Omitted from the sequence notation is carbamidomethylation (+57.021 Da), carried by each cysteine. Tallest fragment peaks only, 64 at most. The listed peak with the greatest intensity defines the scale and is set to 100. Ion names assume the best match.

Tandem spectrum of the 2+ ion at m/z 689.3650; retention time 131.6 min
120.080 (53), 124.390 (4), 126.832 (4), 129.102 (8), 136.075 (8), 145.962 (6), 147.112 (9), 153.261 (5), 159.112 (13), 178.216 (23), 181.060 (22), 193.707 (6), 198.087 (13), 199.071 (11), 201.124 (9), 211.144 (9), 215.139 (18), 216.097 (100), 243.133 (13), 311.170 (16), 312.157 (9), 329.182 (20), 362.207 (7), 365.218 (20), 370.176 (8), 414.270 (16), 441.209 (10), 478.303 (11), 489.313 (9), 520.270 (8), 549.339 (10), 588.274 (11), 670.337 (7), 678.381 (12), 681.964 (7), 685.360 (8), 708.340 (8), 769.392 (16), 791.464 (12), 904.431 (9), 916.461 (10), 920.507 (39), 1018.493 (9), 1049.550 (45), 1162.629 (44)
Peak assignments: 216.097 is b2 | 120.080 is imm F | 1049.550 is y9 | 1162.629 is y10 | 920.507 is y8 | 329.182 is b3 | 365.218 is y3 | 215.139 is int(LE-CO) | 311.170 is b3-H2O | 198.087 is b2-H2O | 243.133 is int(LE) | 791.464 is y7 | 678.381 is y6 | 478.303 is y4 | 199.071 is b2-NH3 | 549.339 is y5 | 312.157 is b3-NH3 | 147.112 is y1 | 201.124 is y2-NH3 | 129.102 is y1-H2O
Likeliest peptide: SQLEELEALFAK
Match confidence: 99%
Modifications: none
Elemental formula: C62H100N14O21
Calculated mass: 1376.7187 Da
Matched intensity: 66%
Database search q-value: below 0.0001
Stretches of unproven order: S1-Q2, F10-A11

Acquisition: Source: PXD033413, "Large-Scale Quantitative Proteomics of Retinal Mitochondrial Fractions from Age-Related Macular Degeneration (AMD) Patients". The sample was sourced from Homo sapiens. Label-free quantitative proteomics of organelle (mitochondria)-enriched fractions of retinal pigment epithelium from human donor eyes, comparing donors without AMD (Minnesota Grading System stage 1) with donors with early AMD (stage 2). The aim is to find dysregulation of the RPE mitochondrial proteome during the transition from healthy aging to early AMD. Recorded for this sample: material: retinal pigment epithelium, organelle-enriched fraction; clinical group: early AMD (Minnesota Grading System stage 2). Cleavage enzyme: trypsin. MS used: Orbitrap Fusion Lumos.